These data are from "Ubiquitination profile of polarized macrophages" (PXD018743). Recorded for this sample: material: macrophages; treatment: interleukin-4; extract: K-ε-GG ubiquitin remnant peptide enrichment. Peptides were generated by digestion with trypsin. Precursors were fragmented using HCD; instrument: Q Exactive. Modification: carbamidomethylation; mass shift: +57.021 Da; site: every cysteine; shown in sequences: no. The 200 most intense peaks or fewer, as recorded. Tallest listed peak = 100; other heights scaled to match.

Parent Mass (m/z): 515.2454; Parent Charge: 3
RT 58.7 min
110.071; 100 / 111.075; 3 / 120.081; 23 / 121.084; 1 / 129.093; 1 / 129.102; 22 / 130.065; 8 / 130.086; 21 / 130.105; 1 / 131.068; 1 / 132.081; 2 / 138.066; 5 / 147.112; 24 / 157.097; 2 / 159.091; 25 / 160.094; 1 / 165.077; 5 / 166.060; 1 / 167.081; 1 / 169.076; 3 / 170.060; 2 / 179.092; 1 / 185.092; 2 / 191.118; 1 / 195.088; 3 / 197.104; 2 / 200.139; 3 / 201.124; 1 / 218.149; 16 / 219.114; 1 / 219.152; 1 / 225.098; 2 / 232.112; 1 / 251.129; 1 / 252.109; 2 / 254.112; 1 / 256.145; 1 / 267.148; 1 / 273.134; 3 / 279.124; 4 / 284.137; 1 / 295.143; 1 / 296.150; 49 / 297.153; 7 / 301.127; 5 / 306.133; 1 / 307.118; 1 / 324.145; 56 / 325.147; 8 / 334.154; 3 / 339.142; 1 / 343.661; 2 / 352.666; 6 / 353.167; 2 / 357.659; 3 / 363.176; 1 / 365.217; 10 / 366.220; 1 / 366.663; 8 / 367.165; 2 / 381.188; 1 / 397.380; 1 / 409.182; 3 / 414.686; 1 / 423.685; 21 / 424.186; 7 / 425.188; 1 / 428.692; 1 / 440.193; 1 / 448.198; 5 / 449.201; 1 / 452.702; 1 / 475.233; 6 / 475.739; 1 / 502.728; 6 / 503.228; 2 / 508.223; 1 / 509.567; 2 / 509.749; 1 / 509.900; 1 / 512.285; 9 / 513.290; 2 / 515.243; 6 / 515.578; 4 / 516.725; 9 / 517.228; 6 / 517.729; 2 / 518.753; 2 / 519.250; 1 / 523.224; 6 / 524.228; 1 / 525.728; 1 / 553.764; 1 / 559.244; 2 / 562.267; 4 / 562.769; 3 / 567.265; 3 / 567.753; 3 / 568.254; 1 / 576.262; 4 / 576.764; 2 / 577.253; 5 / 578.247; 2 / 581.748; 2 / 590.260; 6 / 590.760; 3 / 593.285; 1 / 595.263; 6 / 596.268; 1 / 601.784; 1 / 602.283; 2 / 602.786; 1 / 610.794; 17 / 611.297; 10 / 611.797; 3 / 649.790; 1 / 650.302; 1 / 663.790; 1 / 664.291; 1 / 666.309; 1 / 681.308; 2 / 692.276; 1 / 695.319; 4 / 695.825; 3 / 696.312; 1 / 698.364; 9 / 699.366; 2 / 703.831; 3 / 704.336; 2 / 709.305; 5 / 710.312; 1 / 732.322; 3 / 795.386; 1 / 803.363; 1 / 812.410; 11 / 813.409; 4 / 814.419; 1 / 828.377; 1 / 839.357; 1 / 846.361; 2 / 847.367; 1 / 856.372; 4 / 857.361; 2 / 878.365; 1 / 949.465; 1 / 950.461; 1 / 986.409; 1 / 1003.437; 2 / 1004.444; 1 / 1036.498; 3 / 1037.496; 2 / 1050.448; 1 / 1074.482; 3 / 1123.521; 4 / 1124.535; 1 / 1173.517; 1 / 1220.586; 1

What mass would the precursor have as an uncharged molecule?
Result 1542.714 Da; calc: (m/z − 1.00728) × 3.

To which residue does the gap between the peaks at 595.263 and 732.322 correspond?
For a gap of 137.059, the match is histidine (H), with residue mass 137.059.

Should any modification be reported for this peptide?
Nope.

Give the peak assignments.
m/z 110.071: imm(H)
m/z 111.075: imm(H)+i
m/z 120.081: imm(F)
m/z 121.084: imm(F)+i
m/z 129.102: y1-H2O
m/z 130.086: y1-NH3
m/z 130.105: y1-H2O+i
m/z 147.112: y1
m/z 157.097: int. PS-CO
m/z 159.091: imm(W)
m/z 160.094: imm(W)+i
m/z 167.081: int. PS-H2O
m/z 185.092: int. PS
m/z 191.118: int. FA-CO
m/z 197.104: int. SH-CO
m/z 200.139: y2-H2O
m/z 201.124: y2-NH3
m/z 218.149: y2
m/z 219.114: int. FA
m/z 219.152: y2+i
m/z 225.098: int. SH
m/z 252.109: int. HN
m/z 256.145: int. WP-CO
m/z 267.148: int. FF-CO
m/z 273.134: int. NW-CO
m/z 284.137: int. WP
m/z 295.143: int. FF
m/z 296.150: a2
m/z 297.153: a2+i
m/z 301.127: int. NW
m/z 306.133: b2-H2O
m/z 324.145: b2
m/z 325.147: b2+i
m/z 334.154: int. WF
m/z 339.142: int. SHN
m/z 357.659: b6-H2O²⁺
m/z 365.217: y3
m/z 366.220: y3+i
m/z 366.663: b6²⁺
m/z 367.165: b6²⁺+i
m/z 409.182: int. PSSH
m/z 423.685: b7²⁺
m/z 424.186: b7²⁺+i
m/z 448.198: int. NWF
m/z 449.201: int. NWF+i
m/z 475.233: y7²⁺
m/z 475.739: y7²⁺+i
m/z 509.567: parent-NH3³⁺
m/z 509.749: y8-H2O²⁺
m/z 509.900: parent-NH3³⁺+i
m/z 512.285: y4
m/z 513.290: y4+i
m/z 515.243: parent³⁺
m/z 515.578: parent³⁺+i
m/z 518.753: y8²⁺
m/z 519.250: y8²⁺+i
m/z 523.224: int. PSSHN
m/z 524.228: int. PSSHN+i
m/z 562.267: y9²⁺
m/z 562.769: y9²⁺+i
m/z 567.265: a5
m/z 577.253: b5-H2O
m/z 581.748: b9-NH3²⁺
m/z 590.260: b9²⁺
m/z 590.760: b9²⁺+i
m/z 595.263: b5
m/z 596.268: b5+i
m/z 601.784: y10-H2O²⁺
m/z 602.283: y10-NH3²⁺
m/z 602.786: y10-NH3²⁺+i
m/z 610.794: y10²⁺
m/z 611.297: y10²⁺+i
m/z 611.797: y10²⁺+2i
m/z 663.790: b10²⁺
m/z 664.291: b10²⁺+i
m/z 695.319: y11-NH3²⁺
m/z 695.825: y11-NH3²⁺+i
m/z 698.364: y5
m/z 699.366: y5+i
m/z 703.831: y11²⁺
m/z 704.336: y11²⁺+i
m/z 709.305: int. PSSHNW
m/z 710.312: int. PSSHNW+i
m/z 732.322: b6
m/z 795.386: y6-NH3
m/z 812.410: y6
m/z 813.409: y6+i
m/z 814.419: y6+2i
m/z 846.361: b7
m/z 847.367: b7+i
m/z 949.465: y7
m/z 950.461: y7+i
m/z 1036.498: y8
m/z 1037.496: y8+i
m/z 1123.521: y9
m/z 1220.586: y10

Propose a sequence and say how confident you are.
HWPSSHNWFFAK
Probability: 0.99